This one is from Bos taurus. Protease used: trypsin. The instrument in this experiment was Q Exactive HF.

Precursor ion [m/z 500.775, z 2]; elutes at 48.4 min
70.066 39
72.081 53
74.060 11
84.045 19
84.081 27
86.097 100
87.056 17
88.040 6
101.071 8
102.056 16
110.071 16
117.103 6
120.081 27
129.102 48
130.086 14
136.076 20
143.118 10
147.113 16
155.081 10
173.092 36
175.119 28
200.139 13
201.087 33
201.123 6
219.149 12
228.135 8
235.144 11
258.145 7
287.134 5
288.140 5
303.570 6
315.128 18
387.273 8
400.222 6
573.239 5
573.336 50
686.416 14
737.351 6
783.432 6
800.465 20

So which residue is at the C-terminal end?
R (arginine).

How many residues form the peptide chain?
Peptide length = 9 residues.

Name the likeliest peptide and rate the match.
AENLGEVLR - confident

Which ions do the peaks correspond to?
immonium V 72.08, immonium E-H2O 84.05, immonium L/I 86.10, immonium N 87.06, immonium E 102.06, a2 173.09, y1 175.12, int(NL-CO) 200.14, b2 201.09, int(NL) 228.14, a3 287.13, b3 315.13, y3 387.27, y5 573.34, y6 686.42, y7-NH3 783.43, y7 800.47